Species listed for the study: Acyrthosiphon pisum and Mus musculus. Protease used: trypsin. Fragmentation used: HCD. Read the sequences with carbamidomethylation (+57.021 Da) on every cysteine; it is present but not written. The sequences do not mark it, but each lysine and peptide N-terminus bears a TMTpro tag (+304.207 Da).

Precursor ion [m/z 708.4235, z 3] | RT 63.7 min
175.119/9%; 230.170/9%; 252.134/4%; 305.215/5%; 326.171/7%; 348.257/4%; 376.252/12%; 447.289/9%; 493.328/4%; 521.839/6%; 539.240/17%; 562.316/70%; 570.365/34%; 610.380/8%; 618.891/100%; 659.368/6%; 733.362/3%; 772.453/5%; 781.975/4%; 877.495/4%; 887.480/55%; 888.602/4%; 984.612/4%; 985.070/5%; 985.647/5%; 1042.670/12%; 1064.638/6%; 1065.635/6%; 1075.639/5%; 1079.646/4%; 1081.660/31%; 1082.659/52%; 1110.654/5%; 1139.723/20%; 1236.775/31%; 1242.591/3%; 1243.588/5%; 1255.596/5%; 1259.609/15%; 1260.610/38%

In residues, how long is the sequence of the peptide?
The peptide has 15 residues.

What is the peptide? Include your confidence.
AADPIDPPGPPAKIR (very strong)

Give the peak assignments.
618.891 -> y9 2+ | 562.316 -> b3 | 887.480 -> b6 | 570.365 -> y8 2+ | 1236.775 -> y9 | 1139.723 -> y8 | 376.252 -> b1 | 1042.670 -> y7 | 175.119 -> y1 | 447.289 -> b2 | 610.380 -> y9-NH3 2+ | 326.171 -> int. DPI | 521.839 -> y7 2+ | 659.368 -> b4 | 985.647 -> y6 | 772.453 -> b5 | 305.215 -> whole tag | 493.328 -> y6 2+ | 252.134 -> int. PPG | 348.257 -> a1 | 888.602 -> y5

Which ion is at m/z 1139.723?
That peak, m/z 1139.723, is y8: the last 8 residues (PGPPAKIR), charge 1+.

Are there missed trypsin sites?
Missed after K13; count 1.